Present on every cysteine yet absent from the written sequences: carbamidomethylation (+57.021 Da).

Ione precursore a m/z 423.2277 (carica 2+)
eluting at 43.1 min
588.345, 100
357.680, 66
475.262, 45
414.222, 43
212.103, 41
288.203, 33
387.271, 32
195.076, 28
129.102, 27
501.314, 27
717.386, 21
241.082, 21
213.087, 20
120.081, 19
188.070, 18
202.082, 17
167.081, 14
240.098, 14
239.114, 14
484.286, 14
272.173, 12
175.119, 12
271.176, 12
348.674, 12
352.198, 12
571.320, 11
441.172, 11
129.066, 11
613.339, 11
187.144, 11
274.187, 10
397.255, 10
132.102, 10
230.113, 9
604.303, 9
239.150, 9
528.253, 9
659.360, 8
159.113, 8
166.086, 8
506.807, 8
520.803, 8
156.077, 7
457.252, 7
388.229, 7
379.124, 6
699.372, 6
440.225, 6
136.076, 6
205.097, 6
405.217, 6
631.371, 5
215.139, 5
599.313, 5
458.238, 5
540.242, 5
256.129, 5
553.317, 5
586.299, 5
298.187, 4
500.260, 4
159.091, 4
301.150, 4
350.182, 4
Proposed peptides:
#1 QESNVRL (secure)
Modifications: none; Error: +0.7 ppm; Backbone bonds with an ion: 6 of 6; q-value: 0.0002; Residues whose order the peaks leave open: none
Peak assignments:
- 132.10: y1
- 202.08: SN internal
- 230.11: a2
- 240.10: b2-H2O
- 241.08: b2-NH3
- 271.18: y2-NH3
- 288.20: y2
- 301.15: SNV internal
- 348.67: b6-H2O++
- 357.68: b6++
- 387.27: y3
- 414.22: prec-H2O++
- 441.17: b4-H2O
- 457.25: SNVR internal
- 484.29: y4-NH3
- 501.31: y4
- 540.24: b5-H2O
- 571.32: y5-NH3
- 588.35: y5
- 699.37: y6-H2O
- 717.39: y6

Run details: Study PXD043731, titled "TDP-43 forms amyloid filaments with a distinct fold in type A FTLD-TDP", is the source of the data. The sample was taken from Homo sapiens. Proteins were proteolysed with chymotrypsin. MS2 spectra: HCD, acquired on Orbitrap Eclipse.